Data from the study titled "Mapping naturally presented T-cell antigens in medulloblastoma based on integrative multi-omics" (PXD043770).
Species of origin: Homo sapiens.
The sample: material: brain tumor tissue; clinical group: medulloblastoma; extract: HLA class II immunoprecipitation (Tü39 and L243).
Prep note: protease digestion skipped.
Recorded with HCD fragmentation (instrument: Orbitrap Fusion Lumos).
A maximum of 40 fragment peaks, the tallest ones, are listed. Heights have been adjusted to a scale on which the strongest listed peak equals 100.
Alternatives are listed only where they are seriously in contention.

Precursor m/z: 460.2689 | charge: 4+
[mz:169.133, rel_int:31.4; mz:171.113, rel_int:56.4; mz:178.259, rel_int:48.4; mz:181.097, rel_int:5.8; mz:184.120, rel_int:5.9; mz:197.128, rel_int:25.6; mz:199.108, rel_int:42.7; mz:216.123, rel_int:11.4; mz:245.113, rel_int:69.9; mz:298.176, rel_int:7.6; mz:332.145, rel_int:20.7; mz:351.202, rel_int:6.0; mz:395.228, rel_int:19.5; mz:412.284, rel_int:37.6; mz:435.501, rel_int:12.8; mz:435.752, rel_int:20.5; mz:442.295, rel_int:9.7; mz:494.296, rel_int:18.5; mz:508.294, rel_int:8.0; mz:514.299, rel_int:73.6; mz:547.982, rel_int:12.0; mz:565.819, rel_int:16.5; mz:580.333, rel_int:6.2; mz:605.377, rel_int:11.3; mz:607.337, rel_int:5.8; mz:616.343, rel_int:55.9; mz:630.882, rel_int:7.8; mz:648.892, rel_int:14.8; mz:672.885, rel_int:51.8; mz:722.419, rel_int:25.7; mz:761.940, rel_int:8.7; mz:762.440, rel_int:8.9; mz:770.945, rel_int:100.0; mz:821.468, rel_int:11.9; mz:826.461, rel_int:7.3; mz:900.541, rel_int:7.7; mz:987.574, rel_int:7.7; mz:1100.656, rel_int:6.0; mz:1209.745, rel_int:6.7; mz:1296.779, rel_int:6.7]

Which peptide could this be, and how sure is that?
{"VPTPVITWRKVTKSPE": "99%"}

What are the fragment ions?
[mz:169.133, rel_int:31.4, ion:a2; mz:171.113, rel_int:56.4, ion:internal PT-CO; mz:178.259, rel_int:48.4, ion:?; mz:181.097, rel_int:5.8, ion:internal PT-H2O; mz:184.120, rel_int:5.9, ion:?; mz:197.128, rel_int:25.6, ion:b2; mz:199.108, rel_int:42.7, ion:internal PT; mz:216.123, rel_int:11.4, ion:?; mz:245.113, rel_int:69.9, ion:y2; mz:298.176, rel_int:7.6, ion:b3; mz:332.145, rel_int:20.7, ion:y3; mz:351.202, rel_int:6.0, ion:?; mz:395.228, rel_int:19.5, ion:b4; mz:412.284, rel_int:37.6, ion:?; mz:435.501, rel_int:12.8, ion:y15 4+; mz:435.752, rel_int:20.5, ion:y15 4+ isotope; mz:442.295, rel_int:9.7, ion:?; mz:494.296, rel_int:18.5, ion:b5; mz:508.294, rel_int:8.0, ion:?; mz:514.299, rel_int:73.6, ion:y13 3+; mz:547.982, rel_int:12.0, ion:y14 3+; mz:565.819, rel_int:16.5, ion:y9 2+; mz:580.333, rel_int:6.2, ion:y15 3+; mz:605.377, rel_int:11.3, ion:?; mz:607.337, rel_int:5.8, ion:y10-H2O 2+; mz:616.343, rel_int:55.9, ion:y10 2+; mz:630.882, rel_int:7.8, ion:b11-NH3 2+; mz:648.892, rel_int:14.8, ion:?; mz:672.885, rel_int:51.8, ion:y11 2+; mz:722.419, rel_int:25.7, ion:y12 2+; mz:761.940, rel_int:8.7, ion:y13-H2O 2+; mz:762.440, rel_int:8.9, ion:y13-H2O 2+ isotope; mz:770.945, rel_int:100.0, ion:y13 2+; mz:821.468, rel_int:11.9, ion:y14 2+; mz:826.461, rel_int:7.3, ion:?; mz:900.541, rel_int:7.7, ion:?; mz:987.574, rel_int:7.7, ion:?; mz:1100.656, rel_int:6.0, ion:?; mz:1209.745, rel_int:6.7, ion:?; mz:1296.779, rel_int:6.7, ion:?]